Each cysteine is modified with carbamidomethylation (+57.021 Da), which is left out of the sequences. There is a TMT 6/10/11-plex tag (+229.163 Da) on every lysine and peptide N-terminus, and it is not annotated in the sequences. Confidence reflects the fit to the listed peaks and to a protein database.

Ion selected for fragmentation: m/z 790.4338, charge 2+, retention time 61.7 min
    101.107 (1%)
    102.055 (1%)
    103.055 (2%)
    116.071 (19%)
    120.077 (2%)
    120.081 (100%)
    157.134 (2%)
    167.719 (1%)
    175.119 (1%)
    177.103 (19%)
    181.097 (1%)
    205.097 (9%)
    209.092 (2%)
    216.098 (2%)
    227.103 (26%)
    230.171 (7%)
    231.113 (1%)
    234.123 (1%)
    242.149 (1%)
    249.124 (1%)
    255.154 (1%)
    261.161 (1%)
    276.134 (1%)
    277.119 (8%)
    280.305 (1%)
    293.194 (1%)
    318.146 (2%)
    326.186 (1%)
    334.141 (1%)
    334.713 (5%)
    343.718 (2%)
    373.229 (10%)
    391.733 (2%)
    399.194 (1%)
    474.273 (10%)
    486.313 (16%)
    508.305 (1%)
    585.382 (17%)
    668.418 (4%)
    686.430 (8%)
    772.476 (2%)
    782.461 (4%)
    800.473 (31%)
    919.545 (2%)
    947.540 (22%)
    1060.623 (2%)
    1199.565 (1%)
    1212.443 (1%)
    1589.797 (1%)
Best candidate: E[Methyl]IVTNFLAGFEP - 90%
Modified residues: methylation on E1
Calculated monoisotopic mass: 1578.8496 Da
Error: +2.1 ppm
Backbone bonds with an ion: 8 of 11
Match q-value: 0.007
Protein match: ATP synthase F(1) complex subunit alpha, mitochondrial (Atp5f1a, Q03265)
Position in protein: 542-553
Organism: Mus musculus
Precursor neutral mass: 1578.853 Da
Stretches of unproven order: A8-E11
Ion assignments:
ion	m/z
immonium E	102.055
y1	116.071
immonium F	120.081
internal GF-CO	177.103
internal GF	205.097
internal TN	216.098
y2-H2O	227.103
cleaved tag	230.171
internal LAG	242.149
internal FE-CO	249.124
internal FL	261.161
internal AGF	276.134
internal FE	277.119
internal GFE	334.141
b1	373.229
b2	486.313
b3	585.382
b4-H2O	668.418
b4	686.430
a5	772.476
b5-H2O	782.461
b5	800.473
a6	919.545
b6	947.540
b7	1060.623

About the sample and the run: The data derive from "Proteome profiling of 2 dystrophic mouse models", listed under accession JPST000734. organism=Mus musculus. Experimental condition: strain: C57BL/6 background; material: tibialis anterior muscle; health: mixed: healthy and Duchenne muscular dystrophy models; time: 80 weeks of age; multiplexed genotypes: wild type, mdx, mdx52 (3 mice each); fraction: IEF fraction 29. The proteins had been digested by trypsin. Spectra were acquired by HCD fragmentation; the instrument was Q Exactive.